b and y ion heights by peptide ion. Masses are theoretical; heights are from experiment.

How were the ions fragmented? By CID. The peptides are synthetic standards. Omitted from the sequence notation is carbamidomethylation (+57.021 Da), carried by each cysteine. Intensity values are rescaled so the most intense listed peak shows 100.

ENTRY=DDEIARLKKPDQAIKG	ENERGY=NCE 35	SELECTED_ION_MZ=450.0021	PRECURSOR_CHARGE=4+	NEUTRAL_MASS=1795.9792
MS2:
(159.113, 1) <y3++>
(194.631, 1) <y4++>
(204.134, 3) <y2>
(231.061, 9) <b2>
(258.661, 1) <y5++>
(286.168, 1) <y8+++>
(314.507, 1) <b8+++>
(316.174, 1) <y6++>
(317.218, 2) <y3>
(328.866, 1) <y9+++>
(350.667, 1) <b6++>
(357.205, 1) <b9+++>
(360.104, 5) <b3>
(364.701, 2) <y7++>
(366.561, 1) <y10+++>
(388.255, 19) <y4>
(407.209, 2) <b7++>
(418.594, 5) <y11+++>
(427.898, 11) <b11+++>
(428.748, 5) <y8++>
(442.273, 23) <y12+++>
(471.256, 1) <b8++>
(473.188, 1) <b4>
(479.968, 39) <y13+++>
(492.795, 1) <y9++>
(494.263, 1) <b13+++>
(516.314, 5) <y5>
(522.982, 100) <y14+++>
(531.958, 2) <b14+++>
(535.304, 1) <b9++>
(544.225, 2) <b5>
(549.338, 3) <y10++>
(561.325, 16) <y15+++>
(574.656, 1) <b15+++>
(583.830, 1) <b10++>
(627.388, 1) <y11++>
(631.341, 1) <y6>
(641.344, 1) <b11++>
(662.907, 1) <y12++>
(700.326, 1) <b6>
(705.373, 1) <b12++>
(719.449, 1) <y13++>
(728.394, 3) <y7>
(740.891, 2) <b13++>
(797.433, 1) <b14++>
(813.410, 1) <b7>
(841.483, 1) <y15++>
(856.489, 1) <y8>
(861.481, 1) <b15++>
(941.505, 1) <b8>
(1069.600, 1) <b9>

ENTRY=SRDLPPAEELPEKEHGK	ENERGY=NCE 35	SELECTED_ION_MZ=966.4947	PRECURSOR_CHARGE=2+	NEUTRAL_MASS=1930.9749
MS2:
(341.193, 16) <y3>
(359.167, 38) <b3>
(469.259, 1) <y8++>
(470.236, 16) <y4>
(472.251, 27) <b4>
(498.243, 2) <b9++>
(569.304, 4) <b5>
(598.301, 20) <y10++>
(598.331, 20) <y5>
(603.312, 5) <b11++>
(666.357, 3) <b6>
(682.346, 5) <y12++>
(727.373, 4) <y6>
(730.873, 6) <y13++>
(737.394, 9) <b7>
(787.415, 23) <y14++>
(796.402, 9) <b14++>
(824.426, 60) <y7>
(864.931, 46) <b15++>
(866.437, 30) <b8>
(893.442, 26) <b16++>
(937.510, 33) <y8>
(995.479, 48) <b9>
(1066.553, 15) <y9>
(1108.563, 100) <b10>
(1195.595, 7) <y10>
(1205.616, 4) <b11>
(1266.632, 3) <y11>
(1334.659, 29) <b12>
(1363.685, 8) <y12>
(1460.738, 36) <y13>
(1462.754, 32) <b13>
(1573.822, 30) <y14>
(1591.796, 36) <b14>
(1688.849, 6) <y15>
(1728.855, 1) <b15>
(1785.877, 1) <b16>

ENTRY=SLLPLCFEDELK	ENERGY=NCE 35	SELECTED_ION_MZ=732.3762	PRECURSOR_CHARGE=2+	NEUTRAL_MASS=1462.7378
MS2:
(260.197, 1) <y2>
(314.207, 9) <b3>
(389.239, 1) <y3>
(411.260, 1) <b4>
(470.708, 1) <y7++>
(504.266, 2) <y4>
(524.344, 2) <b5>
(527.250, 1) <y8++>
(575.776, 100) <y9++>
(632.318, 32) <y10++>
(633.309, 20) <y5>
(684.375, 3) <b6>
(780.377, 2) <y6>
(831.443, 1) <b7>
(940.408, 5) <y7>
(960.486, 1) <b8>
(1053.492, 2) <y8>
(1075.513, 1) <b9>
(1150.545, 67) <y9>
(1204.555, 2) <b10>
(1263.629, 4) <y10>
(1317.640, 2) <b11>

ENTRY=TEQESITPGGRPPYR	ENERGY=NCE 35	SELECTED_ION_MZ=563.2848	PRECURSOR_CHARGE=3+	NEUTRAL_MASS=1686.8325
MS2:
(169.595, 1) <y2++>
(175.119, 1) <y1>
(218.121, 1) <y3++>
(231.098, 11) <b2>
(338.182, 1) <y2>
(359.156, 3) <b3>
(373.209, 1) <y6++>
(401.720, 2) <y7++>
(435.235, 1) <y3>
(450.246, 27) <y8++>
(488.199, 6) <b4>
(500.770, 33) <y9++>
(532.288, 2) <y4>
(557.312, 23) <y10++>
(575.231, 2) <b5>
(578.783, 1) <b11++>
(600.828, 50) <y11++>
(627.310, 1) <b12++>
(665.349, 45) <y12++>
(675.836, 1) <b13++>
(688.315, 4) <b6>
(688.389, 4) <y5>
(729.378, 100) <y13++>
(745.410, 1) <y6>
(789.362, 3) <b7>
(793.900, 1) <y14++>
(886.415, 1) <b8>
(899.485, 1) <y8>
(943.437, 1) <b9>
(1000.458, 1) <b10>
(1000.532, 1) <y9>
(1156.559, 1) <b11>

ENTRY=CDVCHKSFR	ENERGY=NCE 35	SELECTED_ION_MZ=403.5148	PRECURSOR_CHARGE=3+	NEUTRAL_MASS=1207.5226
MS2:
(175.119, 8) <y1>
(205.113, 2) <y3++>
(269.161, 10) <y4++>
(276.065, 21) <b2>
(322.187, 11) <y2>
(336.615, 8) <b5++>
(337.690, 23) <y5++>
(375.133, 14) <b3>
(409.219, 27) <y3>
(417.706, 27) <y6++>
(444.179, 7) <b7++>
(467.240, 100) <y7++>
(517.713, 10) <b8++>
(524.753, 31) <y8++>
(535.164, 5) <b4>
(537.314, 14) <y4>
(672.223, 3) <b5>
(674.373, 4) <y5>
(800.318, 1) <b6>
(834.404, 1) <y6>

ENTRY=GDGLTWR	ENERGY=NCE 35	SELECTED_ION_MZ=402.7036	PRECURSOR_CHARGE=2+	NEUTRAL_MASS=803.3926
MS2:
(173.056, 6) <b2>
(175.119, 3) <y1>
(230.077, 2) <b3>
(288.169, 1) <y4++>
(316.679, 4) <y5++>
(343.161, 20) <b4>
(361.198, 12) <y2>
(374.193, 2) <y6++>
(444.209, 4) <b5>
(462.246, 100) <y3>
(575.330, 5) <y4>
(630.288, 1) <b6>
(632.352, 17) <y5>

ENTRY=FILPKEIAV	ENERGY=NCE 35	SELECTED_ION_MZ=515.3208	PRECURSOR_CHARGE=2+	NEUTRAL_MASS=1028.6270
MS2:
(189.123, 4) <y2>
(261.160, 68) <b2>
(300.199, 1) <b5++>
(302.207, 1) <y3>
(374.244, 43) <b3>
(385.245, 17) <y7++>
(421.263, 1) <b7++>
(431.250, 1) <y4>
(441.787, 1) <y8++>
(456.781, 21) <b8++>
(471.297, 1) <b4>
(559.345, 2) <y5>
(599.392, 1) <b5>
(656.398, 100) <y6>
(728.434, 1) <b6>
(769.482, 93) <y7>
(841.518, 13) <b7>
(882.566, 1) <y8>
(912.555, 24) <b8>

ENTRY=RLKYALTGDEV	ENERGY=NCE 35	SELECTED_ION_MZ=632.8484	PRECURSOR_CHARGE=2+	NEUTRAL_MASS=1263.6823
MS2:
(247.129, 3) <y2>
(270.192, 7) <b2>
(362.156, 1) <y3>
(373.240, 3) <b6++>
(398.287, 14) <b3>
(419.177, 4) <y4>
(423.763, 3) <b7++>
(452.274, 4) <b8++>
(498.256, 6) <y9++>
(509.788, 100) <b9++>
(520.225, 18) <y5>
(554.798, 1) <y10++>
(561.351, 14) <b4>
(574.309, 61) <b10++>
(633.309, 1) <y6>
(704.346, 3) <y7>
(745.472, 52) <b6>
(846.520, 17) <b7>
(867.409, 4) <y8>
(903.541, 8) <b8>
(995.504, 3) <y9>
(1018.568, 18) <b9>
(1108.589, 1) <y10>
(1147.611, 2) <b10>

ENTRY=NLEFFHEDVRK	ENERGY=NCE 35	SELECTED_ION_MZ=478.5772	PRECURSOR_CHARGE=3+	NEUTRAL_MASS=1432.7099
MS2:
(147.113, 1) <y1>
(152.111, 1) <y2++>
(228.134, 7) <b2>
(259.158, 1) <y4++>
(303.214, 1) <y2>
(323.680, 1) <y5++>
(357.177, 2) <b3>
(392.209, 1) <y6++>
(394.690, 1) <b6++>
(402.282, 2) <y3>
(459.211, 3) <b7++>
(465.743, 3) <y7++>
(504.245, 1) <b4>
(516.725, 1) <b8++>
(517.309, 1) <y4>
(539.277, 12) <y8++>
(566.259, 1) <b9++>
(603.799, 100) <y9++>
(644.309, 1) <b10++>
(646.352, 1) <y5>
(651.314, 1) <b5>
(660.341, 4) <y10++>
(783.411, 1) <y6>
(788.373, 1) <b6>
(917.415, 1) <b7>
(930.479, 1) <y7>
(1032.442, 1) <b8>

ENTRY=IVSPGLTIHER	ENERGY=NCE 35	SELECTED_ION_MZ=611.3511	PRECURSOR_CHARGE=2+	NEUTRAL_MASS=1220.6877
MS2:
(175.119, 1) <y1>
(213.160, 4) <b2>
(300.192, 4) <b3>
(304.162, 2) <y2>
(328.180, 1) <y5++>
(384.722, 1) <y6++>
(397.245, 1) <b4>
(413.233, 4) <y7++>
(441.220, 5) <y3>
(454.266, 2) <b5>
(461.759, 54) <y8++>
(505.275, 100) <y9++>
(524.295, 1) <b10++>
(554.305, 9) <y4>
(554.809, 9) <y10++>
(567.350, 4) <b6>
(655.352, 10) <y5>
(668.398, 1) <b7>
(768.436, 3) <y6>
(781.482, 2) <b8>
(825.458, 4) <y7>
(918.541, 2) <b9>
(922.510, 20) <y8>
(1009.543, 17) <y9>
(1047.583, 2) <b10>
(1108.611, 1) <y10>

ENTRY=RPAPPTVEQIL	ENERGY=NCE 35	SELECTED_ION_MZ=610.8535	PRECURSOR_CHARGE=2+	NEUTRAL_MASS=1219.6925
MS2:
(245.186, 4) <y2>
(254.161, 2) <b2>
(260.156, 2) <b5++>
(325.198, 2) <b3>
(360.214, 1) <b7++>
(373.245, 3) <y3>
(422.251, 1) <b4>
(424.735, 3) <b8++>
(488.764, 25) <b9++>
(502.287, 3) <y4>
(519.304, 1) <b5>
(545.306, 100) <b10++>
(601.356, 22) <y5>
(620.352, 1) <b6>
(702.403, 1) <y6>
(719.420, 3) <b7>
(799.456, 2) <y7>
(848.462, 6) <b8>
(896.509, 2) <y8>
(967.546, 1) <y9>
(976.521, 11) <b9>
(1064.599, 1) <y10>
(1089.605, 1) <b10>

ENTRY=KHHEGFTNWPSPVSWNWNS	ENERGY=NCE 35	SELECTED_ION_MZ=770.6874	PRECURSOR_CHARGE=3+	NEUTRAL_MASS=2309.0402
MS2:
(220.093, 1) <y2>
(266.161, 2) <b2>
(295.146, 1) <b5++>
(368.680, 1) <b6++>
(403.220, 1) <b3>
(406.172, 2) <y3>
(419.204, 2) <b7++>
(476.225, 8) <b8++>
(520.215, 3) <y4>
(532.263, 1) <b4>
(569.265, 61) <b9++>
(589.284, 3) <b5>
(617.791, 6) <b10++>
(661.307, 48) <b11++>
(706.294, 8) <y5>
(736.353, 37) <b6>
(759.368, 64) <b13++>
(793.326, 5) <y6>
(802.884, 9) <b14++>
(837.400, 3) <b7>
(892.395, 2) <y7>
(895.924, 10) <b15++>
(951.443, 3) <b8>
(952.945, 59) <b16++>
(989.448, 7) <y8>
(1022.950, 1) <y17++>
(1045.985, 100) <b17++>
(1076.480, 3) <y9>
(1103.006, 11) <b18++>
(1137.522, 4) <b9>
(1173.532, 13) <y10>
(1234.575, 1) <b10>
(1321.607, 2) <b11>
(1359.612, 2) <y11>
(1418.660, 1) <b12>
(1574.702, 1) <y13>